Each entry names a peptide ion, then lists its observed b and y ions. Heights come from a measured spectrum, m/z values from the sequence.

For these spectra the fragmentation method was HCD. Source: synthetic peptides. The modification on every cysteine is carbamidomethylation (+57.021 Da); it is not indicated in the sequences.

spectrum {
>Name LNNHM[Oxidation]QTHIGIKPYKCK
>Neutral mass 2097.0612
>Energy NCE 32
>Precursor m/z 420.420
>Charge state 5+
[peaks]
147.113: 27 [y1]
307.143: 40 [y2]
348.181: 77 [y5++]
412.228: 14 [y6++]
415.238: 13 [y10+++]
435.238: 27 [y3]
540.618: 13 [y13+++]
553.823: 41 [y9++]
581.775: 15 [b10++]
586.304: 27 [y14+++]
598.302: 30 [y4]
622.353: 14 [y10++]
624.319: 13 [y15+++]
672.876: 15 [y11++]
695.354: 100 [y5]
823.449: 11 [y6]
993.555: 11 [y8]
}

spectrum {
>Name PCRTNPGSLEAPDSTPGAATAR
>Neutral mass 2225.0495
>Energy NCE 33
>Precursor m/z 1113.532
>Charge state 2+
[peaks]
175.119: 26 [y1]
414.192: 10 [b3]
629.282: 19 [b5]
643.352: 15 [y7]
831.432: 100 [y9]
984.990: 14 [y20++]
1043.512: 26 [y11]
1114.549: 46 [y12]
1183.552: 16 [b11]
1395.632: 73 [b13]
1583.712: 11 [b15]
1597.782: 22 [y17]
1812.872: 7 [y19]
}

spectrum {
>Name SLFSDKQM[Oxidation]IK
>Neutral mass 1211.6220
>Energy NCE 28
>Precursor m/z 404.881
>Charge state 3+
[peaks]
147.113: 64 [y1]
201.123: 28 [b2]
260.197: 9 [y2]
332.197: 19 [y5++]
389.710: 12 [y6++]
407.232: 5 [y3]
433.226: 52 [y7++]
506.760: 100 [y8++]
535.291: 12 [y4]
563.302: 10 [y9++]
663.386: 13 [y5]
778.413: 15 [y6]
865.445: 22 [y7]
}